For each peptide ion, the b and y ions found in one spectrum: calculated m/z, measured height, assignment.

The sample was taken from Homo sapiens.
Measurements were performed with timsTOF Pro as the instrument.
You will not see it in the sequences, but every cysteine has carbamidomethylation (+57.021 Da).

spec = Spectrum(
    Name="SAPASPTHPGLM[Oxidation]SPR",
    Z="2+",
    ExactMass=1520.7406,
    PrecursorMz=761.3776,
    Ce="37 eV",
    peaks=[(256.129, 21, "b3"), (272.172, 8, "y2"), (327.166, 27, "b4"), (359.204, 24, "y3"), (414.198, 18, "b5"), (506.239, 28, "y4"), (676.345, 20, "y6"), (749.358, 36, "b8"), (773.397, 100, "y7"), (910.456, 22, "y8"), (1011.504, 17, "y9"), (1016.516, 4, "b11"), (1108.557, 6, "y10"), (1195.589, 14, "y11"), (1266.626, 4, "y12")]
)

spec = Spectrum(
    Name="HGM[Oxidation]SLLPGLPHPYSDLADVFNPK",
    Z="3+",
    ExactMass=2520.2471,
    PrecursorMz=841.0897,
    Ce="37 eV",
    peaks=[(244.166, 100, "y2"), (342.123, 20, "b3"), (358.208, 36, "y3"), (429.155, 66, "b4"), (461.744, 32, "b9++"), (505.277, 51, "y4"), (542.239, 41, "b5"), (578.800, 82, "b11++"), (604.345, 34, "y5"), (627.327, 56, "b12++"), (655.323, 64, "b6"), (683.338, 57, "y12++"), (708.858, 34, "b13++"), (719.372, 35, "y6"), (752.376, 25, "b7"), (800.394, 57, "y14++"), (809.397, 54, "b8"), (809.888, 59, "b15++"), (903.493, 25, "y8"), (922.482, 31, "b9"), (933.973, 42, "y17++"), (959.462, 79, "b18++"), (990.515, 42, "y18++"), (1008.996, 30, "b19++"), (1019.534, 24, "b10"), (1082.530, 34, "b20++"), (1090.573, 37, "y20++"), (1105.552, 40, "y10"), (1139.552, 53, "b21++"), (1156.593, 46, "b11"), (1164.091, 56, "y21++"), (1192.601, 27, "y22++"), (1268.616, 24, "y11"), (1365.668, 34, "y12")]
)

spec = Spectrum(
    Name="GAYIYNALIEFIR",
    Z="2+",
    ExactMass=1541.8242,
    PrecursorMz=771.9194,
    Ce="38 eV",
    peaks=[(288.203, 28, "y2"), (292.129, 100, "b3"), (405.213, 51, "b4"), (435.271, 39, "y3"), (564.314, 39, "y4"), (677.398, 55, "y5"), (753.357, 43, "b7"), (790.482, 43, "y6"), (861.519, 34, "y7"), (866.441, 24, "b8"), (975.562, 41, "y8"), (979.525, 11, "b9"), (1138.625, 31, "y9"), (1251.710, 27, "y10"), (1368.720, 22, "b12")]
)

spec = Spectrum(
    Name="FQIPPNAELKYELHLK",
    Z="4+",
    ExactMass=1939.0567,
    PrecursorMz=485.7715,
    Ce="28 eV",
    peaks=[(260.197, 45, "y2"), (276.134, 58, "b2"), (389.218, 59, "b3"), (397.256, 70, "y3"), (465.774, 82, "y7++"), (486.271, 66, "b4"), (510.340, 84, "y4"), (522.316, 41, "y8++"), (583.324, 10, "b5"), (586.837, 58, "y9++"), (622.356, 62, "y10++"), (639.382, 90, "y5"), (679.377, 62, "y11++"), (727.904, 83, "y12++"), (768.404, 38, "b7"), (772.411, 72, "b13++"), (776.430, 44, "y13++"), (802.446, 100, "y6"), (930.541, 99, "y7"), (1043.625, 38, "y8"), (1172.667, 34, "y9"), (1243.704, 24, "y10")]
)

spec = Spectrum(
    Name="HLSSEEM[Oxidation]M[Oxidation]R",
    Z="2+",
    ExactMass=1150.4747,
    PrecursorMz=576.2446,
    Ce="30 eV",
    peaks=[(251.150, 76, "b2"), (338.182, 86, "b3"), (469.190, 39, "y3"), (554.257, 64, "b5"), (598.232, 58, "y4"), (727.275, 35, "y5"), (814.307, 48, "y6"), (901.339, 100, "y7"), (1014.423, 56, "y8")]
)

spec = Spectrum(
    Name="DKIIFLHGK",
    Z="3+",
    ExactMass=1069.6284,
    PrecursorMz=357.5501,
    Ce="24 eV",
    peaks=[(204.134, 61, "y2"), (244.129, 54, "b2"), (301.176, 34, "y5++"), (341.193, 73, "y3"), (357.213, 100, "b3"), (454.277, 67, "y4"), (470.297, 46, "b4"), (601.346, 56, "y5"), (617.366, 40, "b5"), (714.430, 33, "y6")]
)

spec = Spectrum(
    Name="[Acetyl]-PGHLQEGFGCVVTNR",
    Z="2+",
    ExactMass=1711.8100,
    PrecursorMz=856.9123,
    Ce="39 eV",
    peaks=[(197.092, 67, "b2"), (334.151, 59, "b3"), (390.210, 59, "y3"), (447.235, 89, "b4"), (704.336, 100, "b6"), (748.377, 34, "y6"), (805.398, 90, "y7"), (908.426, 26, "b8"), (952.467, 59, "y8"), (1009.488, 72, "y9"), (1138.531, 83, "y10"), (1266.590, 44, "y11")]
)